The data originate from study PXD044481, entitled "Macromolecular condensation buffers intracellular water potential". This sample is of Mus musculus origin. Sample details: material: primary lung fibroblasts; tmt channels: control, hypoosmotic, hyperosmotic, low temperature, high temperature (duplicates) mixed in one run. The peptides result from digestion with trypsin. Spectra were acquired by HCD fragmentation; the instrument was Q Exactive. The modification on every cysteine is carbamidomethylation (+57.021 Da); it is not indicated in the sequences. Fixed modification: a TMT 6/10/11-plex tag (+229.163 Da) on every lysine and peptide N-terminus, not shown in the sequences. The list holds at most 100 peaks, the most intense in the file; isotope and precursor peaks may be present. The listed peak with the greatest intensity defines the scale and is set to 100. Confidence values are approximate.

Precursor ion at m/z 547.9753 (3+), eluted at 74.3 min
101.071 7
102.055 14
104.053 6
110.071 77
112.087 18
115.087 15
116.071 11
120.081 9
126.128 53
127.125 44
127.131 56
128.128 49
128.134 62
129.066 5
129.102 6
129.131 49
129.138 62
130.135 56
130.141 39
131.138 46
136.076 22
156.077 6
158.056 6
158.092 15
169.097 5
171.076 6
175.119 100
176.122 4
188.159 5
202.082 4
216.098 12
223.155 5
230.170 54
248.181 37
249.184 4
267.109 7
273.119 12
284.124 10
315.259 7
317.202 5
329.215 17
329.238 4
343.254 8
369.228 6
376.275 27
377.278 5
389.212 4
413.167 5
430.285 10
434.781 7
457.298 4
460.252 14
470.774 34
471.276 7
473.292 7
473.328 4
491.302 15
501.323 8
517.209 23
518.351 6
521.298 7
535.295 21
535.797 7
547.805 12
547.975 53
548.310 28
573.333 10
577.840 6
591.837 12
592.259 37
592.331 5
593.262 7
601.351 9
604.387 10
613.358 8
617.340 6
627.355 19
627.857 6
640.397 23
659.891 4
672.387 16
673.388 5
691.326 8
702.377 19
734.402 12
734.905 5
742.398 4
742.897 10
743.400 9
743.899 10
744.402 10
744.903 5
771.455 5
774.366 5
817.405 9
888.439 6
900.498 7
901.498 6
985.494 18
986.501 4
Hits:
1. LSARPADEIAVDR, 99%
Modified residues: only the fixed ones; Chemical formula: C67[13C]4H121N20[15N]O23; Bond coverage: 11 of 12; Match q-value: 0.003; From protein: Fascin (Fscn1, Q61553); Residues: 155-167; Protein's organism: Mus musculus; Termini: one end was not made by the enzyme; Order not shown by the fragments: V11-D12
Assigned peaks: 175.119 = y1; 129.138 = reporter; 128.134 = reporter; 130.135 = reporter; 127.131 = reporter; 230.170 = tag ion; 547.975 = precursor 3+; 126.128 = reporter; 128.128 = reporter; 129.131 = reporter; 131.138 = reporter; 127.125 = reporter; 130.141 = reporter; 470.774 = b7 2+; 548.310 = precursor 3+ 13C; 640.397 = b4-NH3; 535.295 = b8 2+; 702.377 = y6; 627.355 = b10 2+; 985.494 = y9; 112.087 = Imm-R-NH3; 329.215 = b4 2+; 158.092 = y1-NH3; 102.055 = Imm-E; 460.252 = y4; 591.837 = b9 2+; 734.402 = b12 2+; 273.119 = y2-NH3; 573.333 = y5; 430.285 = b2; 284.124 = internal PAD; 817.405 = y7; 343.254 = b1; 501.323 = b3; 471.276 = b7 2+ 13C; 535.797 = b8 2+ 13C; 315.259 = a1; 888.439 = y8; 627.857 = b10 2+ 13C; 369.228 = b5-NH3 2+; 734.905 = b12 2+ 13C; 413.167 = internal PADE; 389.212 = y3; 473.328 = a3; 176.122 = y1 13C; 986.501 = y9 13C